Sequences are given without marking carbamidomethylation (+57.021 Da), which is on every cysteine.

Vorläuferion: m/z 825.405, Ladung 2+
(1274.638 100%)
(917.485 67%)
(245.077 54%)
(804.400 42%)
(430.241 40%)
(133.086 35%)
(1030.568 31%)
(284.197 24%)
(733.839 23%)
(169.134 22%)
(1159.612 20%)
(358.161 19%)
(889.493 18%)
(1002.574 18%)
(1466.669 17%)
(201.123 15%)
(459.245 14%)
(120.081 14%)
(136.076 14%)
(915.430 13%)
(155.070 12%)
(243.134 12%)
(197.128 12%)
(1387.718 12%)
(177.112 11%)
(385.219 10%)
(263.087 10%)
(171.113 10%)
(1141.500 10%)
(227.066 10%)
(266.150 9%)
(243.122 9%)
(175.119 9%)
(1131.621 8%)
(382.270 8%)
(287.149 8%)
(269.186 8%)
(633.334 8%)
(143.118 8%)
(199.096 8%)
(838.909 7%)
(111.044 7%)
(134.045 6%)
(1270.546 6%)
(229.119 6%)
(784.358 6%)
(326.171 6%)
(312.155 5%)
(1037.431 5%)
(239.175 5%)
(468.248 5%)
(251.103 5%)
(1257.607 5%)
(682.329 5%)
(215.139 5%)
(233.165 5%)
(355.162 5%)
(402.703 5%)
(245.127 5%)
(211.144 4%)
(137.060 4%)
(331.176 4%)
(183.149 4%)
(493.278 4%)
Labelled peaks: 134.045: y1, 263.087: y2, 385.219: b3, 633.334: b5, 804.400: b7, 402.703: b7++, 917.485: b8, 459.245: b8++, 1030.568: b9, 1159.612: b10, 1274.638: b11, 1387.718: b12, 245.077: y2-H2O, 358.161: y3-H2O, 1257.607: b11-NH3, 889.493: a8, 1002.574: a9, 1131.621: a10, 201.123: internal LD-CO, 215.139: internal IE-CO, 229.119: internal LD, 243.134: internal IE, 120.081: immonium F
Likeliest peptide: RLDFTGNLIEDIED [99%]
Modifications: none | Formula: C71H112N18O27 | Calculated monoisotopic mass: 1648.7944 Da | Share of listed intensity explained: 54% | Bond coverage: 9 of 13 | Protein: Mimecan (OGN, P20774) | Protein positions: 147-160 | Organism: Homo sapiens | Measured neutral mass: 1648.795 Da | Termini: one end was not made by the enzyme | Order taken from the database: R1-D3, F4-T5, G6-N7

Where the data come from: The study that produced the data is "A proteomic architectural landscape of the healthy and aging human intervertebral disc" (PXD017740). Sampled organism(s): Homo sapiens. Spatial proteomics of human lumbar intervertebral discs from a young and an aged cadaver, sampling 11 locations (outer and inner annulus fibrosus, nucleus pulposus and transition zone) across three disc levels to build a reference proteome and describe age-related changes. The sample: material: intervertebral disc; extract: 4M guanidine hydrochloride extract, tryptic peptides; fraction: high pH reversed-phase fraction 2. The peptides result from digestion with trypsin. The spectra come from Orbitrap Fusion Lumos, and fragmentation was by HCD.